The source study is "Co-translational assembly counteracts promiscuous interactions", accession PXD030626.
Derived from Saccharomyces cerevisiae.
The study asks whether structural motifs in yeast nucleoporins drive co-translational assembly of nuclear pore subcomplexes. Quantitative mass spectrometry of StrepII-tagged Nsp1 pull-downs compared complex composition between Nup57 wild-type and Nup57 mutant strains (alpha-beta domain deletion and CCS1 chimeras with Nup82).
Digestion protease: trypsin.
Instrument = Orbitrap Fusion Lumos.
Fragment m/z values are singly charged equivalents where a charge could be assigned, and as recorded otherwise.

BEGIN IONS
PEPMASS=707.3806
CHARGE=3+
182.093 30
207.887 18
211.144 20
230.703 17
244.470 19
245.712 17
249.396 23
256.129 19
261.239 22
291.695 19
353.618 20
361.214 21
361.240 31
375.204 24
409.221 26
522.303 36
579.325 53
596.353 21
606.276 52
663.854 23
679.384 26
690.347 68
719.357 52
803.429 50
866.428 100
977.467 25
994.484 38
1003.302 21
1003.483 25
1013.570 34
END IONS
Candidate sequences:
#1 FVQSLDLPLLQFISNEEK	highly likely
PTMs: none
Theoretical neutral mass: 2119.1201 Da
Error: -0.1 ppm
Matched intensity: 49%
Cleavages seen: 8 of 17
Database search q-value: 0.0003
Protein: DNA primase large subunit (PRI2, P20457)
Matched peaks:
211.144 → int. LP
375.204 → b_3
606.276 → y_5
690.347 → b_6
719.357 → y_6
803.429 → b_7
866.428 → y_7
977.467 → y_8-NH3
994.484 → y_8
1013.570 → b_9